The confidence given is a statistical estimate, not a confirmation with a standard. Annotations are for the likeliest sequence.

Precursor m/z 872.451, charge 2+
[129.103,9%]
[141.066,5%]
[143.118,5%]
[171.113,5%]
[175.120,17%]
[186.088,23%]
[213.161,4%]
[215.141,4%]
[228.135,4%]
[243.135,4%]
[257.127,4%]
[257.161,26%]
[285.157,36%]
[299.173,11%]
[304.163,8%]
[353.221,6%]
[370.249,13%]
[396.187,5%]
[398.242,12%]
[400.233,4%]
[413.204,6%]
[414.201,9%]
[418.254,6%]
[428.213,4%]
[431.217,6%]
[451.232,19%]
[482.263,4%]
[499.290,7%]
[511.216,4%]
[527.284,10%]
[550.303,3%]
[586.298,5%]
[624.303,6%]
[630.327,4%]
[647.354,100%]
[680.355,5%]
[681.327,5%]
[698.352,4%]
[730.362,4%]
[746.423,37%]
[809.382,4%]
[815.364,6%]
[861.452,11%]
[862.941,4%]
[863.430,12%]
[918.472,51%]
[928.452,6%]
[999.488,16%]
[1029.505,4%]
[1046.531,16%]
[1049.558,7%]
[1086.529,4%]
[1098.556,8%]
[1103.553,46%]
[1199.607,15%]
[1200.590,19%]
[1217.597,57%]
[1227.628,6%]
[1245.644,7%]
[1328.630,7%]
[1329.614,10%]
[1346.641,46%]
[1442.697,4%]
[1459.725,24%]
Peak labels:
143.12	internal AV-CO
171.11	internal AV
175.12	y1
186.09	b3
213.16	internal VL
215.14	internal LE-CO
228.14	internal GAV
243.14	internal LE
257.16	a4
285.16	b4
304.16	y2
370.25	a5
398.24	b5
414.20	internal LENG
451.23	y3
499.29	a6
527.28	b6
550.30	y4
624.30	b7-NH3
630.33	y5-NH3
647.35	y5
681.33	b8-NH3
698.35	b8
730.36	y13++
746.42	y6
809.38	b9-NH3
861.45	y7
863.43	prec-H2O++
918.47	y8
1029.51	y9-NH3
1046.53	y9
1086.53	y10-NH3
1103.55	y10
1217.60	y11
1328.63	y12-H2O
1329.61	y12-NH3
1346.64	y12
1442.70	y13-NH3
1459.73	y13
Call: GGAVLENGQGDVPVFER (0.90)
Modified residues: none
Molecular formula: C75H118N22O26
Calculated mass: 1742.8588 Da
Explained intensity: 79%
Bonds covered: 14 of 16
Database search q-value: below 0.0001
Protein: Outer membrane protein assembly factor BamA (bamA, Q729H8)
Position in protein: 655-671
Residues the ladder does not order: G1-A3

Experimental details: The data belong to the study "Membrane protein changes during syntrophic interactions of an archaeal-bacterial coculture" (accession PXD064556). The study's record names Nitratidesulfovibrio vulgaris str. Hildenborough and Methanococcus maripaludis S2. Sample details: material: whole cells; medium: CCMA medium, anaerobic, 37 °C; time: stationary phase. Protein cleavage by trypsin. Acquisition details: instrument Orbitrap Exploris 480, fragmentation HCD.